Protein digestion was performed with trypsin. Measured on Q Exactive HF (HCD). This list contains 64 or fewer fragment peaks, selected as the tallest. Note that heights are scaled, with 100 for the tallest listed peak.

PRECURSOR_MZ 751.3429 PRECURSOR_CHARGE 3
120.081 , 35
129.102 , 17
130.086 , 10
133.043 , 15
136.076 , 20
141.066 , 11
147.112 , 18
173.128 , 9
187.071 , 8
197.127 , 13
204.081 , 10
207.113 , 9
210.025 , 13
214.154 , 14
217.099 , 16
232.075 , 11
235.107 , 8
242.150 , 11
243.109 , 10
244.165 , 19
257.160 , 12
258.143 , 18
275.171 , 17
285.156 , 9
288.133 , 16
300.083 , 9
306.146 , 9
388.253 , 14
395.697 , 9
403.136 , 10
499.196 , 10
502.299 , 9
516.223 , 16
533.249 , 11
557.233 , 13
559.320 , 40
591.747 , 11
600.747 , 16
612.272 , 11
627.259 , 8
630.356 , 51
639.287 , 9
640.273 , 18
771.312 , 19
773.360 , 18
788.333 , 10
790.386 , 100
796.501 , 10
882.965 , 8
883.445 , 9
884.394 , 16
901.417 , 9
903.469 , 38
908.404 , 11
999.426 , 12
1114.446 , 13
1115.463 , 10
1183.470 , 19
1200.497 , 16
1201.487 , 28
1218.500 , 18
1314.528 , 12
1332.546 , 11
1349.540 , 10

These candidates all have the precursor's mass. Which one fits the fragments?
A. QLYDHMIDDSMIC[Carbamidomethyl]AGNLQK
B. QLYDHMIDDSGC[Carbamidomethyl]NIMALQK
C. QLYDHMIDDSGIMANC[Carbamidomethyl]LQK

Option A. Matched b and y fragment ions: 14 for A, 7 for B and 7 for C.

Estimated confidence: almost certain
Explained peaks: y1-H2O (129.102), y1-NH3 (130.086), imm. C(cam) (133.043), imm. Y (136.076), y1 (147.112), internal C[Carbamidomethyl]A-CO (204.081), a2 (214.154), internal C[Carbamidomethyl]A (232.075), b2 (242.150), internal AGN (243.109), y2-H2O (257.160), y2-NH3 (258.143), y2 (275.171), internal GNL (285.156), y3 (388.253), y7 2+ (395.697), internal C[Carbamidomethyl]AGN (403.136), y4 (502.299), b9-H2O 2+ (557.233), y5 (559.320), b10-H2O 2+ (600.747), y6 (630.356), b5-H2O (639.287), b5-NH3 (640.273), b6-NH3 (771.312), y7-NH3 (773.360), b6 (788.333), y7 (790.386), b7-NH3 (884.394), b7 (901.417), y8 (903.469), b8-NH3 (999.426), b9-NH3 (1114.446), b10-H2O (1200.497), b10-NH3 (1201.487), b10 (1218.500), b11 (1349.540)